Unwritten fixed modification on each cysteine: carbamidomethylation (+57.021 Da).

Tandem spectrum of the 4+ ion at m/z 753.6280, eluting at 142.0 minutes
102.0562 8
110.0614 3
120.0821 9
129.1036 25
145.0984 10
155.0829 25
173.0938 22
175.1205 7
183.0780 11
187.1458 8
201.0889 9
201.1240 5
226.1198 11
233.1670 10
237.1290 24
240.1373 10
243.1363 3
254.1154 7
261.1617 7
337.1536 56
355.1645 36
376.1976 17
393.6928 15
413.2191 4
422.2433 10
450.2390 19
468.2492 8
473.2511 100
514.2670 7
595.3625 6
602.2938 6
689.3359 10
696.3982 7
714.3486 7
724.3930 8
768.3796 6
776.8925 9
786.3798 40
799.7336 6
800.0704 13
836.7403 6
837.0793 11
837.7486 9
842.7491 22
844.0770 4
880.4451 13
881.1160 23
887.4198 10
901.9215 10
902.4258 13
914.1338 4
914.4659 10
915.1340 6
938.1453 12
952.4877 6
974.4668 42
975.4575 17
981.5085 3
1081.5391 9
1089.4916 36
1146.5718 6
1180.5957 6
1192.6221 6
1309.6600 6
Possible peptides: {"EAATLEVERPLPMEVEKN[+0.9840]STPSEPGSGR": "99%"}
Modified residues: deamidation on N18
Share of listed intensity explained: 59%
Backbone bonds with an ion: 13 of 27
Protein: Hepatoma-derived growth factor (HDGF, P51858)
Residues: 181-208
Identified fragments:
102.0562 → a1
155.0829 → PG internal
173.0938 → a2
175.1205 → y1
183.0780 → b2-H2O
201.0889 → b2
237.1290 → y5++
243.1363 → LE internal
254.1154 → b3-H2O
355.1645 → b4-H2O
376.1976 → y4
393.6928 → y8++
468.2492 → b5-H2O
473.2511 → y5
514.2670 → EVER internal
602.2938 → y6
714.3486 → y14-H2O++
786.3798 → y8
799.7336 → y22+++
800.0704 → y22+++ isotope
842.7491 → y23+++
880.4451 → y24+++
901.9215 → y17++
902.4258 → y17++ isotope
914.1338 → y25+++
914.4659 → y25+++ isotope
974.4668 → y10
981.5085 → b9-H2O
1089.4916 → y11
1192.6221 → b11-NH3

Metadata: The sample was sourced from Homo sapiens. Recorded for this sample: material: cell line. Proteins were cut into peptides with trypsin. Peptide fragmentation: HCD.